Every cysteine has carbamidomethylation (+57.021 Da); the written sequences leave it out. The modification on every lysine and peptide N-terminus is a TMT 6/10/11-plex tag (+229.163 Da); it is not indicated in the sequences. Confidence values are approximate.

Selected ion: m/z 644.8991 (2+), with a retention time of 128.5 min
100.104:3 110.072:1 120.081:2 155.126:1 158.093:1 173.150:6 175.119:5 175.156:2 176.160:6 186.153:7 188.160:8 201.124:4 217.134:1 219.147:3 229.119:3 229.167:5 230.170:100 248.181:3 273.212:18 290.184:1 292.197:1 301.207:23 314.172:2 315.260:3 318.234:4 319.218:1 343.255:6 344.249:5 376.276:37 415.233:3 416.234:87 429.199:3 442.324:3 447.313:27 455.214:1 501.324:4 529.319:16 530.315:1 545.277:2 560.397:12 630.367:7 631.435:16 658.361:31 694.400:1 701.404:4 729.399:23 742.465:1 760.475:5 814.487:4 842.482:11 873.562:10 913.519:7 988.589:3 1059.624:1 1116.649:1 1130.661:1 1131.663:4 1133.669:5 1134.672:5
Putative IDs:
* ADLEALAK (99%)
Mods: only the fixed ones; Formula: C52[13C]8H103N11[15N]2O17; Calculated mass: 1287.7804 Da; Measured neutral mass: 1287.784 Da
Peak identities:
* 230.17 = intact tag
* 416.23 = b2+
* 376.28 = y1+
* 658.36 = b4+
* 447.31 = y2+
* 729.40 = b5+
* 301.21 = b1+
* 273.21 = a1+
* 631.44 = y4+
* 529.32 = b3+
* 560.40 = y3+
* 842.48 = b6+
* 873.56 = y6+
* 630.37 = a4+
* 913.52 = b7+
* 760.48 = y5+
* 501.32 = a3+
* 201.12 = internal DL-CO
* 814.49 = a6+
* 701.40 = a5+
* 988.59 = y7+
* 229.12 = internal DL
* 429.20 = internal DLEA
* 314.17 = internal LEA
* 742.47 = y5-H2O+

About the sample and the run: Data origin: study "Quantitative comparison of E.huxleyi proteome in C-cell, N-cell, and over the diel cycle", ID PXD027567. The sample derives from Emiliania huxleyi. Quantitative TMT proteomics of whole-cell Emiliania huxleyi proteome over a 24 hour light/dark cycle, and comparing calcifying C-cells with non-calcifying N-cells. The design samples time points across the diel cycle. For digestion, trypsin was used. Run on Q Exactive HF, fragmented with HCD.